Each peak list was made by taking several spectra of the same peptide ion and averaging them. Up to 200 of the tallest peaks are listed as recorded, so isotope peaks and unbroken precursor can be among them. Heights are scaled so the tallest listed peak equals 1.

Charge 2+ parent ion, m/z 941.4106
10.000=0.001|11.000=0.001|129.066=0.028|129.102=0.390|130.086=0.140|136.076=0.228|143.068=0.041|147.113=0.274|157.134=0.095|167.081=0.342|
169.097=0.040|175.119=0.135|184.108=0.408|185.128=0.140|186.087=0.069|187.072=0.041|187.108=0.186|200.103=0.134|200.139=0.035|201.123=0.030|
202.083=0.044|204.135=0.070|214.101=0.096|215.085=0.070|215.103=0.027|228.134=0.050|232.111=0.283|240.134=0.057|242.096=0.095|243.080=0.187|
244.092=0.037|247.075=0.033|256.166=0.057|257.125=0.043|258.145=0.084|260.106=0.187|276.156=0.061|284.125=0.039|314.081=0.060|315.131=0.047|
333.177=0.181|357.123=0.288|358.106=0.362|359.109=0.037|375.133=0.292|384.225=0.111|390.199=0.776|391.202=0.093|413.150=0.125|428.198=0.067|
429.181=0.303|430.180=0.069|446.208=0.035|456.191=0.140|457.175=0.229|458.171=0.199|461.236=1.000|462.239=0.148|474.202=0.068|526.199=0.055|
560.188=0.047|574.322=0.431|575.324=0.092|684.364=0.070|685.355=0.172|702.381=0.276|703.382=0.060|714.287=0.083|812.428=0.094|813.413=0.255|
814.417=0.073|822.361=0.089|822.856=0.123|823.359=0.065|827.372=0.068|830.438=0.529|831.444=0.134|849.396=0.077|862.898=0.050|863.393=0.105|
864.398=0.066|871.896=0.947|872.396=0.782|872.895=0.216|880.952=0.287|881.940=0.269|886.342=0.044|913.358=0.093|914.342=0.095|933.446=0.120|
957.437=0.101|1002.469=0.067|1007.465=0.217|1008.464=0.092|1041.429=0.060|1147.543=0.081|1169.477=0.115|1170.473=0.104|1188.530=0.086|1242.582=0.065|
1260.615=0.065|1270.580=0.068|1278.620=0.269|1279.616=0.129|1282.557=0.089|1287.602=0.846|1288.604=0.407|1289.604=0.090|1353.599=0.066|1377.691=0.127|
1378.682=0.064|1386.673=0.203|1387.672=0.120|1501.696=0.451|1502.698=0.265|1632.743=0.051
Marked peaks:
- y1 +K, 147.113
- y2 +E, 276.156
- y3 +G, 333.177
- y4 +G, 390.199
- y5 +A, 461.236
- y6 +I, 574.322
- y7 +Q, 702.381
- y8 +Q, 830.438
- y9 +C, 933.446
- y11 +DV, 1147.543
- b2 +QM, 260.106
- b3 +D, 375.133
- b4 +V, 474.202
- y1-H2O, 129.102
- y1-NH3, 130.086
- y2-H2O, 258.145
- y7-H2O, 684.364
- y7-NH3, 685.355
- y8-H2O, 812.428
- y8-NH3, 813.413
- b2-H2O, 242.096
- b2-NH3, 243.080
- b3-H2O, 357.123
- b3-NH3, 358.106
- b4-H2O, 456.191
- b4-NH3, 457.175
- a2, 232.111
- a4, 446.208
- int(AG), 129.066
- int(IA-CO), 157.134
- int(IA), 185.128
- int(AGG), 186.087
- int(GE), 187.072
- int(DV-CO), 187.108
- int(DV), 215.103
- int(GGE), 244.092
- int(MD), 247.075
- int(QQ), 257.125
- int(AGGE), 315.131
- b3-NH3 13C, 359.109
- y4 13C, 391.202
- y5 13C, 462.239
- y6 13C, 575.324
- y7 13C, 703.382
- y8-NH3 13C, 814.417
- y8 13C, 831.444
Sequence: QMDVC[Carbamidomethyl]TDVCQQIAGGEK
Certainty: secure
Other possibilities: none close
PTMs: carbamidomethylation on C5 | Chemical formula: C74H124N22O29S3 | Monoisotopic mass: 1880.8067 Da | Share of listed intensity explained: 44% | Bonds covered: 13 of 16

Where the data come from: Species of origin: Escherichia coli. Fragmented by HCD.